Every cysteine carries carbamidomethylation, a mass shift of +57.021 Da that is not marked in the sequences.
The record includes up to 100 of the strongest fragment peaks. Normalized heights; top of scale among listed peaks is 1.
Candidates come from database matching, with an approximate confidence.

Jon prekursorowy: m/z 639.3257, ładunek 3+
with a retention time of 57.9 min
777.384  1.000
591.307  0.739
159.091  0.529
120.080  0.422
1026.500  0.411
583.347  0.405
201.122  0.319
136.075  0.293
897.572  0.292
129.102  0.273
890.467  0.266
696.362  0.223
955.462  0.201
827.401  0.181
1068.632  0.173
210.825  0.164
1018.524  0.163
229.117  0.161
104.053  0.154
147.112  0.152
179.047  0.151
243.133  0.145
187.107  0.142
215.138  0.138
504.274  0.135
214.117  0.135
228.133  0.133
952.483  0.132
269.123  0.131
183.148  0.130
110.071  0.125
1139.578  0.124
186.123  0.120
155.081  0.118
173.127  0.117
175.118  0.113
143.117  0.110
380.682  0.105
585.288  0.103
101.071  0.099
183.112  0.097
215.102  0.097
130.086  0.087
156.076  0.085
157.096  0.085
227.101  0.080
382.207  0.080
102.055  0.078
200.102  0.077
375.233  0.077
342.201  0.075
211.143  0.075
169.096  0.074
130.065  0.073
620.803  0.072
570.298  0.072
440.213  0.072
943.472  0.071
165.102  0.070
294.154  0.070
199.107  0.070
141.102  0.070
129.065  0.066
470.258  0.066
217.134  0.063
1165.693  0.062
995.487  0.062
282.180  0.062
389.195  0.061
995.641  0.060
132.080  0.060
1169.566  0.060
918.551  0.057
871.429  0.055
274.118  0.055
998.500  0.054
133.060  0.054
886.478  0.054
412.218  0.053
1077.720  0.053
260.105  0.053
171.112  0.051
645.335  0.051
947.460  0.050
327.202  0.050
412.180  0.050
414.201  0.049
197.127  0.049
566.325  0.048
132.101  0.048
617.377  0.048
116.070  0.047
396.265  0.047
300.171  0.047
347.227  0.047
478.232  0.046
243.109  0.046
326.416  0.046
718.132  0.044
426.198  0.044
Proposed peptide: KPENVAGMAGALWSETVR (prob. 99%)
PTMs: none | Calculated mass: 1914.9622 Da | Error: -3.6 ppm | Backbone bonds with an ion: 10 of 17 | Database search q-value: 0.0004 | From protein: beta-N-acetylhexosaminidase (LOC116300351, A0A6P8IF06) | Protein positions: 713-730
Assigned peaks: y6 (777.384) | y5 (591.307) | Imm-W (159.091) | b11 (1026.500) | y7 (890.467) | b7 (696.362) | b10 (955.462) | b8 (827.401) | y9 (1018.524) | Imm-M (104.053) | y4 (504.274) | int. VAG (228.133) | b12 (1139.578) | y1 (175.118) | y6-NH3++ (380.682) | Imm-E (102.055) | int. AGA (200.102) | y3 (375.233) | b3-H2O++ (169.096) | b12++ (570.298) | int. PENV (440.213) | y6++ (389.195) | b17++ (871.429) | a11 (998.500) | int. AGM (260.105) | a3 (327.202) | b8++ (414.201) | b10++ (478.232)

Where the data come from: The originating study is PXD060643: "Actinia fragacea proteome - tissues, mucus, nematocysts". Species: Actinia fragacea. The sample: extract: SDT buffer protein extract, trypsin digest. The protease here was trypsin. MS used: Q Exactive HF.